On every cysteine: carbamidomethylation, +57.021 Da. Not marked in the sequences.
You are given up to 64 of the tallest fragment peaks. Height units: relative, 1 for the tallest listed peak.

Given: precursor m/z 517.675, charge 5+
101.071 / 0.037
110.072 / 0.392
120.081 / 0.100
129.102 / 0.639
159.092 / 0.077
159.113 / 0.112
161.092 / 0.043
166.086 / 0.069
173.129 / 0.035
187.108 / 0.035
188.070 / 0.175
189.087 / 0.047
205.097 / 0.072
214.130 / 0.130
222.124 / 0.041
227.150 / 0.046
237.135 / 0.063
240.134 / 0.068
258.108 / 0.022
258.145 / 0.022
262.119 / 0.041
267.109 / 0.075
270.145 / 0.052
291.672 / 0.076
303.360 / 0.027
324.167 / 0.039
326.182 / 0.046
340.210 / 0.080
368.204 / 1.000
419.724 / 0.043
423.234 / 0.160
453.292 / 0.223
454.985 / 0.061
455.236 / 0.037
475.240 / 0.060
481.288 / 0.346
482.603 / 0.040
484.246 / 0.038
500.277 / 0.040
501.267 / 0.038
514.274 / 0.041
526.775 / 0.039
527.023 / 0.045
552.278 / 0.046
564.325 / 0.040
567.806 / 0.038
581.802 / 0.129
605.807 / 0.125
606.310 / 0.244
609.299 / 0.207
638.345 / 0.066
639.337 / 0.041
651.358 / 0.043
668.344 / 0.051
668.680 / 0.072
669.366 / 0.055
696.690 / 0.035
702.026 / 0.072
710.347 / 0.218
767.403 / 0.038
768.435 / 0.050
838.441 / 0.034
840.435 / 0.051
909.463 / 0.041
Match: RGPGITSVHEQLVKDEKTGETRF
P(correct): 0.99
Other contenders: none
Molecular formula: C111H182N34O37; Share of listed intensity explained: 76%; Backbone bonds with an ion: 17 of 22; Residues the ladder does not order: R1-G2, P3-G4, E10-Q11, K14-D15, T21-R22
Fragment ions:
101.071 / 0.037 <immonium Q>
110.072 / 0.392 <immonium H>
120.081 / 0.100 <immonium F>
129.102 / 0.639 <?>
159.092 / 0.077 <?>
159.113 / 0.112 <internal SV-CO>
161.092 / 0.043 <internal TS-CO>
166.086 / 0.069 <y1>
173.129 / 0.035 <?>
187.108 / 0.035 <internal SV>
188.070 / 0.175 <?>
189.087 / 0.047 <internal TS>
205.097 / 0.072 <?>
214.130 / 0.130 <b2>
222.124 / 0.041 <?>
227.150 / 0.046 <?>
237.135 / 0.063 <internal VH>
240.134 / 0.068 <internal EK-H2O>
258.108 / 0.022 <internal EQ>
258.145 / 0.022 <internal EK>
262.119 / 0.041 <?>
267.109 / 0.075 <internal HE>
270.145 / 0.052 <?>
291.672 / 0.076 <b6++>
303.360 / 0.027 <?>
324.167 / 0.039 <internal SVH>
326.182 / 0.046 <b7-H2O++>
340.210 / 0.080 <a4>
368.204 / 1.000 <b4>
419.724 / 0.043 <y7++>
423.234 / 0.160 <y3>
453.292 / 0.223 <a5>
454.985 / 0.061 <?>
455.236 / 0.037 <?>
475.240 / 0.060 <y8-H2O++>
481.288 / 0.346 <b5>
482.603 / 0.040 <?>
484.246 / 0.038 <y8++>
500.277 / 0.040 <?>
501.267 / 0.038 <internal KDEK>
514.274 / 0.041 <prec-NH3^5>
526.775 / 0.039 <?>
527.023 / 0.045 <?>
552.278 / 0.046 <y4>
564.325 / 0.040 <b6-H2O>
567.806 / 0.038 <?>
581.802 / 0.129 <b11++>
605.807 / 0.125 <y10++>
606.310 / 0.244 <y15+++>
609.299 / 0.207 <y5>
638.345 / 0.066 <b12++>
639.337 / 0.041 <y16+++>
651.358 / 0.043 <b7-H2O>
668.344 / 0.051 <y17+++>
668.680 / 0.072 <y17+++ isotope>
669.366 / 0.055 <b7>
696.690 / 0.035 <?>
702.026 / 0.072 <y18+++>
710.347 / 0.218 <y6>
767.403 / 0.038 <y13-NH3++>
768.435 / 0.050 <b8>
838.441 / 0.034 <y7>
840.435 / 0.051 <y14++>
909.463 / 0.041 <?>

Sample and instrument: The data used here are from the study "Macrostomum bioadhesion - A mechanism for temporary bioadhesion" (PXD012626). The sample was obtained from Macrostomum lignano. Experimental condition: strain: DV1; material: adhesive footprints. Enzymatic digestion was performed using chymotrypsin. The instrument was Q Exactive, and the fragmentation method was HCD.